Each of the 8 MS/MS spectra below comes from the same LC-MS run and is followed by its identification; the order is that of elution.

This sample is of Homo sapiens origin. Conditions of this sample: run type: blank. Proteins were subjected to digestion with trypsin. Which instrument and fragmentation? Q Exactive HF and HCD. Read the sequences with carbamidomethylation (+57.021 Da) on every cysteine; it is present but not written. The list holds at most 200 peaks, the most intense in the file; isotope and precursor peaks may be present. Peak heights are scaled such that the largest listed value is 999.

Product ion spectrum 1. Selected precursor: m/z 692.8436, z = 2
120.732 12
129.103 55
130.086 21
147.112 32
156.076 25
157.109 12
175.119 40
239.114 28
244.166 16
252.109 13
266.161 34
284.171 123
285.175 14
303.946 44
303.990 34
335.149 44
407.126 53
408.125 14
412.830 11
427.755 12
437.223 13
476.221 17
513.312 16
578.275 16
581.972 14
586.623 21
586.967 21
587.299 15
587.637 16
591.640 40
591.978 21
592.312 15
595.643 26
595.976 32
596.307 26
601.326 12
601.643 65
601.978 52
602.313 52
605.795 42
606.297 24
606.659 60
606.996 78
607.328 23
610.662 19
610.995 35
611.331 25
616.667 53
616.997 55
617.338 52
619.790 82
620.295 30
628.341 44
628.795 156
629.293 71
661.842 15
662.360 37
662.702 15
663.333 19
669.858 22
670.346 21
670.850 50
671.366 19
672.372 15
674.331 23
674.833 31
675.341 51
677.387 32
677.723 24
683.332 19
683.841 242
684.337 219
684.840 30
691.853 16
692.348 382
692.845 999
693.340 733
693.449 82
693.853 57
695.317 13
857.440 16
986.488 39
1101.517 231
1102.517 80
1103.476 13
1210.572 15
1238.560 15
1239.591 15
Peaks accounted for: 129.10 y1-H2O+, 130.09 y1-NH3+, 147.11 y1+, 266.16 y2-H2O+, 284.17 y2+, 285.18 y2+ isotope, 513.31 b5+, 619.79 b12++, 620.30 b12++ isotope, 683.84 p-H2O++, 684.34 p-H2O++ isotope, 684.84 p-H2O++ 2nd isotope, 692.85 p++, 693.34 p++ isotope, 857.44 b9+, 986.49 b10+, 1101.52 b11+, 1102.52 b11+ isotope, 1210.57 y12-H2O+
Interpretation: RVSVAAGSEEDHK
How sure: 90%
Precursor mass error: -1.2 ppm

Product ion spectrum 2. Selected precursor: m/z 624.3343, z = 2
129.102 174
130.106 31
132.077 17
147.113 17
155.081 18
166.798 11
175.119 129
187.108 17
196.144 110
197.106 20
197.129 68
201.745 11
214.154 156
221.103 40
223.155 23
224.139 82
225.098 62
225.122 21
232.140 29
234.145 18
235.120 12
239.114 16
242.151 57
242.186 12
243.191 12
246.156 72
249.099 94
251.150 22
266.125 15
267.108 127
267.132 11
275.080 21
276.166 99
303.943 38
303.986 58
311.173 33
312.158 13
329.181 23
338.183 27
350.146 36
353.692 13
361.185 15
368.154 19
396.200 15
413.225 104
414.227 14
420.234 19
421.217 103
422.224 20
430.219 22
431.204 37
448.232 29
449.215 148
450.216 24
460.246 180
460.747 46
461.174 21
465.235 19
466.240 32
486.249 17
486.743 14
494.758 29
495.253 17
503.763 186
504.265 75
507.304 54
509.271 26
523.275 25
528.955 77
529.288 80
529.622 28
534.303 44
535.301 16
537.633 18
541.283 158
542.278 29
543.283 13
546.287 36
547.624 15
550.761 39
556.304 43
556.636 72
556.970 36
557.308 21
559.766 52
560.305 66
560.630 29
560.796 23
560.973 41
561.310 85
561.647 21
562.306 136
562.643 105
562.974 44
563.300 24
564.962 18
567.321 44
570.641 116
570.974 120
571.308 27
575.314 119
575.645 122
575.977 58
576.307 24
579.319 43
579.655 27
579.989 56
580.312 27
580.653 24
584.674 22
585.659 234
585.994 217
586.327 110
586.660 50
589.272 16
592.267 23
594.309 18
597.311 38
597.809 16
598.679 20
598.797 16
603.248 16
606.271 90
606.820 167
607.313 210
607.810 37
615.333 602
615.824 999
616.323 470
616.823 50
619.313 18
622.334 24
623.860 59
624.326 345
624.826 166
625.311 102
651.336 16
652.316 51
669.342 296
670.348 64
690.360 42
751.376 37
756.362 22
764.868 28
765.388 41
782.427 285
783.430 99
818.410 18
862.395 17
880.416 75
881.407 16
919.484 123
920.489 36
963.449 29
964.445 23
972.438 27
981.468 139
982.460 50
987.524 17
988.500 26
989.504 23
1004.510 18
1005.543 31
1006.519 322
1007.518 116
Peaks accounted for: 175.12 y1+, 214.15 a2+, 221.10 internal HT-H2O, 223.16 internal HL-CO, 224.14 b2-H2O+, 225.10 internal SH, 225.12 b2-NH3+, 239.11 internal HT, 242.15 b2+, 251.15 internal HL, 266.13 internal QH, 276.17 y2+, 311.17 b3-H2O+, 312.16 b3-NH3+, 329.18 b3+, 338.18 internal LSH, 396.20 y3-NH3+, 413.23 y3+, 414.23 y3+ isotope, 448.23 b4-H2O+, 449.22 b4-NH3+, 450.22 b4-NH3+ isotope, 460.25 y7++, 460.75 y7++ isotope, 466.24 b4+, 494.76 y8-H2O++, 495.25 y8-NH3++, 503.76 y8++, 504.27 y8++ isotope, 523.28 y4-H2O+, 541.28 y4+, 560.31 y9++, 561.31 b5-H2O+, 579.32 b5+, 615.33 p-H2O++, 615.82 p-NH3++, 616.32 p-NH3++ isotope, 616.82 p-NH3++ 2nd isotope, 651.34 y5-H2O+, 652.32 y5-NH3+, 669.34 y5+, 670.35 y5+ isotope, 690.36 b6-NH3+, 782.43 y6+, 783.43 y6+ isotope, 818.41 b7-NH3+, 919.48 y7+, 920.49 y7+ isotope, 988.50 y8-H2O+, 989.50 y8-H2O+ isotope, 1006.52 y8+, 1007.52 y8+ isotope
Interpretation: QLSHLQQHTR
How sure: 99%
Precursor mass error: +0.8 ppm

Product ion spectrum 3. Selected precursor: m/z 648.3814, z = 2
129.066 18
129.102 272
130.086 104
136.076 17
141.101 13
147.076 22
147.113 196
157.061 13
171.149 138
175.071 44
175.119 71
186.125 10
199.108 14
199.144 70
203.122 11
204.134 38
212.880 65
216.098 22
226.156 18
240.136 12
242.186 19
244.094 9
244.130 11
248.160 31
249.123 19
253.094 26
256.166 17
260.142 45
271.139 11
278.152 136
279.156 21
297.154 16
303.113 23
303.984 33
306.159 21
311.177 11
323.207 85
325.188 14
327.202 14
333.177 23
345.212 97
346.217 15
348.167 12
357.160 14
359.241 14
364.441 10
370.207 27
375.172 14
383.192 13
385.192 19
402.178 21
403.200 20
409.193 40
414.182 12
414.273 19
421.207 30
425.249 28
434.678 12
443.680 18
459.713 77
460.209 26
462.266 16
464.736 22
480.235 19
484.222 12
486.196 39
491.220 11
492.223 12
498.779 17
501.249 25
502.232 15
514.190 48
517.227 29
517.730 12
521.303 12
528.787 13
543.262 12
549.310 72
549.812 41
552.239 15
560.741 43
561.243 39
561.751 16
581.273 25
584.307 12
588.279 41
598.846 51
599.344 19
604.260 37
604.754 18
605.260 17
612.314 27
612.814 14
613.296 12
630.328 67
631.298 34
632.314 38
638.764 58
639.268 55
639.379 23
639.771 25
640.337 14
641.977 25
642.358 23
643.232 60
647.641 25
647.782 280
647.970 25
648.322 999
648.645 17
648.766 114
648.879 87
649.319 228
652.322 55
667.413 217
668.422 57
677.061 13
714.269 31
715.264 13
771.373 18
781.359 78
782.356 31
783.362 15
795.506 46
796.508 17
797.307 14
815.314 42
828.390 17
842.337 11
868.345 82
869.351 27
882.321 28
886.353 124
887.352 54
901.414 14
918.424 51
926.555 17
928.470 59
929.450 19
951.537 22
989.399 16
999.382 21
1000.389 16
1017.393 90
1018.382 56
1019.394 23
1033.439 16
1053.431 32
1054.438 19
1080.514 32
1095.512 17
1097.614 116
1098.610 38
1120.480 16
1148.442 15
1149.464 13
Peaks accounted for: 129.10 y1-H2O+, 130.09 y1-NH3+, 147.11 y1+, 171.15 a2+, 199.14 b2+, 248.16 y2+, 256.17 b3+, 271.14 internal VGN, 303.11 internal GNM, 323.21 internal KPP, 327.20 y3-H2O+, 345.21 y3+, 346.22 y3+ isotope, 370.21 b4+, 402.18 internal VGNM, 484.22 b5-NH3+, 501.25 b5+, 549.31 y10++, 549.81 y10++ isotope, 598.85 y11++, 599.34 y11++ isotope, 612.31 b6-NH3+, 639.38 p-H2O++, 667.41 y6+, 668.42 y6+ isotope, 795.51 y7+, 796.51 y7+ isotope, 926.56 y8+, 951.54 b9+, 1097.61 y10+, 1098.61 y10+ isotope
Interpretation: VVGNMKPPKPTK
How sure: 99%
Precursor mass error: +3.9 ppm
Another precursor seems to contribute: SSSDHEATAMMK [z=2] - 175.07 b2+, 278.15 y2+, 409.19 y3+, 514.19 b5+, 643.23 b6+, 714.27 b7+, 781.36 y7+, 815.31 b8+, 886.35 b9+, 1017.39 b10+, 1033.44 y9+, 1120.48 y10+

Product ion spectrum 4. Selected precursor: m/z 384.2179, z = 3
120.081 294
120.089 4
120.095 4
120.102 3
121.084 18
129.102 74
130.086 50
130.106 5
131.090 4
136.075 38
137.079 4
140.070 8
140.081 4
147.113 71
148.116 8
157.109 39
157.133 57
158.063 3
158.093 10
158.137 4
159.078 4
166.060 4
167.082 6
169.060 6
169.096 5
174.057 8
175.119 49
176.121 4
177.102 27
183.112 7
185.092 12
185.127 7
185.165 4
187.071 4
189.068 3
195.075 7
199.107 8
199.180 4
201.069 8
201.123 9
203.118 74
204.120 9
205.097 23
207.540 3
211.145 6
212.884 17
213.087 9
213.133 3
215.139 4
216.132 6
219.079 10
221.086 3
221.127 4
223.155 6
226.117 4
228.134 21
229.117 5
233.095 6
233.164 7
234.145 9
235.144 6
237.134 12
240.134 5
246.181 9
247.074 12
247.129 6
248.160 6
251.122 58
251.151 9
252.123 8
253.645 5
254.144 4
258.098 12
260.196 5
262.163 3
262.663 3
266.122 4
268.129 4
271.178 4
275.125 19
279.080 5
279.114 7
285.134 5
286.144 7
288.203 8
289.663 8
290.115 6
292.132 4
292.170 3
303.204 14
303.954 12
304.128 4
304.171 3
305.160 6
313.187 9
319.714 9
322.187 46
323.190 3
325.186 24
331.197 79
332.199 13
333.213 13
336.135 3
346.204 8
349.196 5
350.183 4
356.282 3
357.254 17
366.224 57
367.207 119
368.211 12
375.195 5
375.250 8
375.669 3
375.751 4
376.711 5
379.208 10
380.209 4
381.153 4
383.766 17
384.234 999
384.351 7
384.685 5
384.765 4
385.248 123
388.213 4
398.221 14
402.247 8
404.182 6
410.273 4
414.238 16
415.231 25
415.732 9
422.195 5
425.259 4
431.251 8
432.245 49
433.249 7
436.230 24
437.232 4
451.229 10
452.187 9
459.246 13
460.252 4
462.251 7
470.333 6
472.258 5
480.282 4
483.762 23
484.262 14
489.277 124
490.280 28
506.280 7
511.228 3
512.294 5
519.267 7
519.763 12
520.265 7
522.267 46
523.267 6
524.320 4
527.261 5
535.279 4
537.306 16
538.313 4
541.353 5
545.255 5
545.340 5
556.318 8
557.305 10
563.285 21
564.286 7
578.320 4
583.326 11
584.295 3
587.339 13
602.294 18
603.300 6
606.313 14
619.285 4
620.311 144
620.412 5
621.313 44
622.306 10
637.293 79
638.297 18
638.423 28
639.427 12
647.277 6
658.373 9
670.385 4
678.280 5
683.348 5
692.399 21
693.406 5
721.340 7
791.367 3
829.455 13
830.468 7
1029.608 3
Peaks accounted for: 120.08 imm F, 129.10 y1-H2O+, 130.09 y1-NH3+, 130.11 y1-H2O+ isotope, 131.09 y1-NH3+ isotope, 147.11 y1+, 148.12 y1+ isotope, 157.13 a2+, 158.14 a2+ isotope, 185.13 b2+, 246.18 y2+, 303.20 y3+, 322.19 b3+, 323.19 b3+ isotope, 398.22 internal HFI, 414.24 y4-H2O+, 415.23 y7++, 415.73 y7++ isotope, 422.20 internal HHF, 431.25 a4+, 432.25 y4+, 433.25 y4+ isotope, 459.25 b4+, 460.25 b4+ isotope, 483.76 y8++, 484.26 y8++ isotope, 527.26 internal HFIE, 535.28 internal IHHF, 578.32 a5+, 606.31 b5+, 692.40 y6+, 693.41 y6+ isotope, 829.46 y7+
Interpretation: AIHHFIEGVK
How sure: 99%
Precursor mass error: +2.1 ppm
Another precursor seems to contribute: FGMTPSK [z=2] - 205.10 b2+, 234.15 y2+, 331.20 y3+, 336.14 b3+, 563.29 y5+, 620.31 y6+

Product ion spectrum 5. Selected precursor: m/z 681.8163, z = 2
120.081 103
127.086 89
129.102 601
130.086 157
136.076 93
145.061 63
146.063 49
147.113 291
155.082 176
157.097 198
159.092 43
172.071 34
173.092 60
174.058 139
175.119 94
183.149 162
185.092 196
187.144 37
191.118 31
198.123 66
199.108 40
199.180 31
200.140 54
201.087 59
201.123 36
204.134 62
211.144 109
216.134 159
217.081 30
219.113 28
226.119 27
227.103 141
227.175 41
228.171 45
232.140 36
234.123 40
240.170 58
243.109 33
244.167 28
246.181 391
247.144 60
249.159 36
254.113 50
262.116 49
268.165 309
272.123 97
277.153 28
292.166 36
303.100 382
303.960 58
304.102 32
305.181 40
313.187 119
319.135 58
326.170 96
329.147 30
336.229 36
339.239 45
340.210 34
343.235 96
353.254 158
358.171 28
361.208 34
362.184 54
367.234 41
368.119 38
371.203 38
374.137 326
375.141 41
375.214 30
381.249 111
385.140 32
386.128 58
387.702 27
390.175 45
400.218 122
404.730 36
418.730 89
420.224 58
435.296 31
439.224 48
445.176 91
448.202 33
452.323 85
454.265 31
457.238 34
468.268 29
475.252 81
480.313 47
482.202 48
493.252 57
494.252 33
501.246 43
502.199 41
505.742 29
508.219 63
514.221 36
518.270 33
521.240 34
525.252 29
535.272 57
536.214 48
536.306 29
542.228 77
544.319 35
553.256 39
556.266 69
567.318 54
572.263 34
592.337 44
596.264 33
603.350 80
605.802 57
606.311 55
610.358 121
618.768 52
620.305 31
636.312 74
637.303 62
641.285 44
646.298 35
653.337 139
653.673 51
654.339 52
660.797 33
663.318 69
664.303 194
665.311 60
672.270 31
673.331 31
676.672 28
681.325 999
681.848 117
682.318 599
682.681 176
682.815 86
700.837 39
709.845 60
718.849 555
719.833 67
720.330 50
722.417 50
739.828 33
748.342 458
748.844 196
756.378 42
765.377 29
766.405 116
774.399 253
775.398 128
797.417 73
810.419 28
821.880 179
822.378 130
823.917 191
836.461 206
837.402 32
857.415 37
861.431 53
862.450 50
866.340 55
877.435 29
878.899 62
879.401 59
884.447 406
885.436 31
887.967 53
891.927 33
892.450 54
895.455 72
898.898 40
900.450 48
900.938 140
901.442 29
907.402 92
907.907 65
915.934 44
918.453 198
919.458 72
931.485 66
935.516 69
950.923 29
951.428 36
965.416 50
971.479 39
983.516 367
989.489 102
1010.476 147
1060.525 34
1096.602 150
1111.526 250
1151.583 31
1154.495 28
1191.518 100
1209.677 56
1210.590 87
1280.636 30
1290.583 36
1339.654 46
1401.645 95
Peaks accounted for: 129.10 y1-H2O+, 130.09 y1-NH3+, 147.11 y1+, 174.06 b1+, 204.13 y2+, 303.10 b2+, 304.10 b2+ isotope, 305.18 y3+, 374.14 b3+, 375.14 b3+ isotope, 387.70 y8++, 445.18 b4+, 502.20 b5+, 535.27 y5+, 606.31 y6+, 774.40 y8+, 775.40 y8+ isotope, 861.43 y9+, 900.45 y10-H2O+, 918.45 y10+, 919.46 y10+ isotope, 971.48 y11-H2O+, 989.49 y11+, 1060.53 y12+
Interpretation: (ac)-MEAAGSPAATETGK
How sure: 99%
Precursor mass error: +3.5 ppm
Another precursor seems to contribute: SPSKPLPEVTDEYKNDVK [z=3] - 185.09 b2+, 246.18 y2+, 272.12 b3+, 361.21 y3+, 400.22 b4+, 475.25 y4+, 603.35 y5+, 610.36 b6+, 766.41 y6+, 895.46 y7+, 935.52 b9+, 1010.48 y8+, 1111.53 y9+, 1210.59 y10+, 1280.64 b12+

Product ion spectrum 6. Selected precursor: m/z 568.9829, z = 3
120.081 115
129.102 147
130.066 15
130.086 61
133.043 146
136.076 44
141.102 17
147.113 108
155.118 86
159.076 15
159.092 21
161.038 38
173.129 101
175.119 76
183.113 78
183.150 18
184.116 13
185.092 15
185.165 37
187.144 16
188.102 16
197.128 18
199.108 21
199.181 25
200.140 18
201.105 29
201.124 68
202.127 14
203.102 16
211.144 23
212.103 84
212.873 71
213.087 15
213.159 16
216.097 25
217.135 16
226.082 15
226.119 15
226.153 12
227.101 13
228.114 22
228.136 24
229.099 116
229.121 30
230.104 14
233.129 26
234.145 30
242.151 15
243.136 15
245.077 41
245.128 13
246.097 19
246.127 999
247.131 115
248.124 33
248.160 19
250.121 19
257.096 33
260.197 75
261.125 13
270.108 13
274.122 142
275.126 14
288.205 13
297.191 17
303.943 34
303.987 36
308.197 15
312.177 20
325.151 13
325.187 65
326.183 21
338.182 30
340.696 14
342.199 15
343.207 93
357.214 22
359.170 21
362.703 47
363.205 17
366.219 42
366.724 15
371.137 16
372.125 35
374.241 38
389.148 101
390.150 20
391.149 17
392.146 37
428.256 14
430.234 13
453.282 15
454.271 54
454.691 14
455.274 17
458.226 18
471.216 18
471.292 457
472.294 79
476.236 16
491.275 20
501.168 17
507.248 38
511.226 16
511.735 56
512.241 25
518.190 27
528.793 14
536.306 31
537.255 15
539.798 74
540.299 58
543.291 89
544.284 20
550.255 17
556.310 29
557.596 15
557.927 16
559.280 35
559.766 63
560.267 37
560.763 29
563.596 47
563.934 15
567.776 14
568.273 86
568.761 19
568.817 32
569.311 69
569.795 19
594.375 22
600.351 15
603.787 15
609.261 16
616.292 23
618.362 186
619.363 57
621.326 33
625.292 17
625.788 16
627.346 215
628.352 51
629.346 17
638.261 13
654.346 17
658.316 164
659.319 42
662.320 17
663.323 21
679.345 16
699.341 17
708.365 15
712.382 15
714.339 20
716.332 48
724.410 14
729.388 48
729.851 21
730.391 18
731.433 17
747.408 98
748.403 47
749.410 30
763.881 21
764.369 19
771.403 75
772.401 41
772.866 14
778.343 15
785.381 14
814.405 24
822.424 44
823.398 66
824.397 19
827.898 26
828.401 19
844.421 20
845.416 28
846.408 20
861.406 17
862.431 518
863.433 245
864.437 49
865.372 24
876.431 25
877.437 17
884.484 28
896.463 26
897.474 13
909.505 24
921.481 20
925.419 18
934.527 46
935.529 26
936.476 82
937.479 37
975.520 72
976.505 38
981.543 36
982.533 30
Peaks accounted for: 175.12 y1+, 226.12 b2-NH3+, 228.11 y4-NH3++, 326.18 y3-NH3+, 343.21 y3+, 362.70 b7++, 363.21 b7++ isotope, 491.28 y9++, 539.80 y10++, 540.30 y10++ isotope, 543.29 y5+, 556.31 b5+, 627.35 b6+, 628.35 b6+ isotope, 658.32 y6+, 659.32 y6+ isotope, 724.41 b7+, 771.40 y7+, 772.40 y7+ isotope, 884.48 y8+, 934.53 b9+, 935.53 b9+ isotope, 981.54 y9+
Interpretation: KNEALAPPLLDAEPAR
How sure: 90%
Precursor mass error: +3.7 ppm

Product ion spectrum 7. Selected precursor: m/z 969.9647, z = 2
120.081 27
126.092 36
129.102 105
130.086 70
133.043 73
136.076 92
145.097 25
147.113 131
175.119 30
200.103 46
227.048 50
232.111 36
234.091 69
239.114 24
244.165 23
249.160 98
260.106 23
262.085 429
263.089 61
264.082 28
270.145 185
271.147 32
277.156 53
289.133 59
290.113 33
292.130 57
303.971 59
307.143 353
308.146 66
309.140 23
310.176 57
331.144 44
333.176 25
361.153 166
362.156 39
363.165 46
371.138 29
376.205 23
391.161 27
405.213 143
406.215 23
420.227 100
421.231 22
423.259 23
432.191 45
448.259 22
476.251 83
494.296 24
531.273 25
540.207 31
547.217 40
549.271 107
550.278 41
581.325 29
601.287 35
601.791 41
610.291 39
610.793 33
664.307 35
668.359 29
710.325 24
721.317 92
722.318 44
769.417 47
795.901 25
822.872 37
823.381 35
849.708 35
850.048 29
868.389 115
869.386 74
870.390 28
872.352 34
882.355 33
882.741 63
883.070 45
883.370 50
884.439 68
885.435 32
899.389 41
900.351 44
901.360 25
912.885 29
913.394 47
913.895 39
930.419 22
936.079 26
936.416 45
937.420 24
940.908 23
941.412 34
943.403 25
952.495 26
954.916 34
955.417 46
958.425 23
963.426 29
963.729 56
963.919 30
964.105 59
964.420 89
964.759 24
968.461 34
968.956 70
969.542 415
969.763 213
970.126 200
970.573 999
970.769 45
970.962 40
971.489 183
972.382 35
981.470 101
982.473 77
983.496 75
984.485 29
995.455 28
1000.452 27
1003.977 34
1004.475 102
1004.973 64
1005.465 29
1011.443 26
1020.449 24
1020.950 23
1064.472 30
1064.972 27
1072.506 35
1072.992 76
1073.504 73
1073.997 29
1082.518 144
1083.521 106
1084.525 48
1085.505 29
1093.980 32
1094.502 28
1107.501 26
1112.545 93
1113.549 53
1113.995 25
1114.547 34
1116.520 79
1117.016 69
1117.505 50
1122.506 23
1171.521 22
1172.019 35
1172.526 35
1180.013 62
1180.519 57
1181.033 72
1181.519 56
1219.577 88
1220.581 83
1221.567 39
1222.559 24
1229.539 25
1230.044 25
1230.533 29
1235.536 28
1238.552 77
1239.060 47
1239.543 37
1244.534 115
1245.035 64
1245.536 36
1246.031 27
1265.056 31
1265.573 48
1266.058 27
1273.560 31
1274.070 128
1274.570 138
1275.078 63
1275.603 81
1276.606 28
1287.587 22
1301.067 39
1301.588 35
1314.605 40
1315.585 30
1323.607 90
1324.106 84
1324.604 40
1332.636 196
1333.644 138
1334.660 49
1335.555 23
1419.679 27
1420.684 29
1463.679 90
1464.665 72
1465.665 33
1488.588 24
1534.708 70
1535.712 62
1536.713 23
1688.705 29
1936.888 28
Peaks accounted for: 129.10 y1-H2O+, 130.09 y1-NH3+, 136.08 imm Y, 147.11 y1+, 249.16 a2+, 260.11 internal AMG, 277.16 b2+, 310.18 y2+, 331.14 internal QAM, 363.17 internal YQA, 405.21 b3+, 406.22 b3+ isotope, 423.26 y3+, 448.26 a4+, 476.25 b4+, 494.30 y4+, 581.33 y5+, 664.31 b6+, 668.36 y6+, 769.42 y7+, 822.87 y15-H2O++, 823.38 y15-H2O++ isotope, 884.44 y8+, 885.44 y8+ isotope, 983.50 y9+, 1112.55 y10+, 1113.55 y10+ isotope, 1114.55 y10+ 2nd isotope, 1275.60 y11+, 1276.61 y11+ isotope, 1314.61 y12-H2O+, 1315.59 y12-NH3+, 1332.64 y12+, 1333.64 y12+ isotope, 1463.68 y13+, 1534.71 y14+, 1535.71 y14+ isotope, 1536.71 y14+ 2nd isotope
Interpretation: LYQAMGYEVDTSSAIYK
How sure: 99%
Precursor mass error: +3.5 ppm

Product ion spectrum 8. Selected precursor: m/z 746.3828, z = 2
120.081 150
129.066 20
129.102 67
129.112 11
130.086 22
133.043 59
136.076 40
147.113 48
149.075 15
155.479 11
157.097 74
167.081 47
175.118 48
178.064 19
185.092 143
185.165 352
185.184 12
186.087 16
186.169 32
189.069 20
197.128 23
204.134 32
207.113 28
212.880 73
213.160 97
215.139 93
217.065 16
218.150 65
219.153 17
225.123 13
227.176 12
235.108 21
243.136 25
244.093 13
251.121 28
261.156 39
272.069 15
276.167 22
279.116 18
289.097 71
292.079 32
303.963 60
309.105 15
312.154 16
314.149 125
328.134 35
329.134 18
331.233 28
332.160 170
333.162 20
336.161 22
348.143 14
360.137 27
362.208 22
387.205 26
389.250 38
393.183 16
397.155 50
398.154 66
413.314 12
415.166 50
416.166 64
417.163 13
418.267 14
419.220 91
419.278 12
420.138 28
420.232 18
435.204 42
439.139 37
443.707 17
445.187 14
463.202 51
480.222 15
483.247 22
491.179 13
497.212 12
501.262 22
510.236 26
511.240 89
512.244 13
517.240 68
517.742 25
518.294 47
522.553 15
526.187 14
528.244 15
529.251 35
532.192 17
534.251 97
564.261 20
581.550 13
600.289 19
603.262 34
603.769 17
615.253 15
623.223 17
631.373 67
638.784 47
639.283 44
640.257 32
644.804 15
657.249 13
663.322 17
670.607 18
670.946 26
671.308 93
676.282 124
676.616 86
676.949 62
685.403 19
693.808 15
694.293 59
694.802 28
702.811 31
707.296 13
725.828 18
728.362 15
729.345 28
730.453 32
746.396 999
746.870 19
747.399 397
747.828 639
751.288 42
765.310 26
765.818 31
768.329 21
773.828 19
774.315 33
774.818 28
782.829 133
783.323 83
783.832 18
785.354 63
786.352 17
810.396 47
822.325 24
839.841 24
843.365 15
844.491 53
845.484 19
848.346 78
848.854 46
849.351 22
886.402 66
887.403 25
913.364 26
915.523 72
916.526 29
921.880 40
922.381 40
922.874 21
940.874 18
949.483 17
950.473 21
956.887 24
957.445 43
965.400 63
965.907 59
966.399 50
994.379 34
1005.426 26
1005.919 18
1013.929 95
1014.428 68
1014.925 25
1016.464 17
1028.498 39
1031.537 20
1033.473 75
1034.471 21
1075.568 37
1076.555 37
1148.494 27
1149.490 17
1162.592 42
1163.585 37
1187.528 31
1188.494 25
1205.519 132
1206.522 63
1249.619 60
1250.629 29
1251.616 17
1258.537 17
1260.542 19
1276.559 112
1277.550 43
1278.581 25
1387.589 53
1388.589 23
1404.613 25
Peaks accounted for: 129.11 imm R, 133.04 imm C(cam), 175.12 y1+, 215.14 a2+, 225.12 b2-H2O+, 243.14 b2+, 276.17 y2+, 312.15 b3-H2O+, 389.25 y3+, 501.26 y4-NH3+, 518.29 y4+, 631.37 y5+, 730.45 y6+, 843.37 b8-H2O+, 844.49 y7+, 915.52 y8+, 916.53 y8+ isotope, 957.45 b9-NH3+, 1075.57 y9+, 1162.59 y10+, 1163.59 y10+ isotope, 1249.62 y11+, 1250.63 y11+ isotope
Interpretation: ELSSCANVLELTR
How sure: 90%
Precursor mass error: +7.5 ppm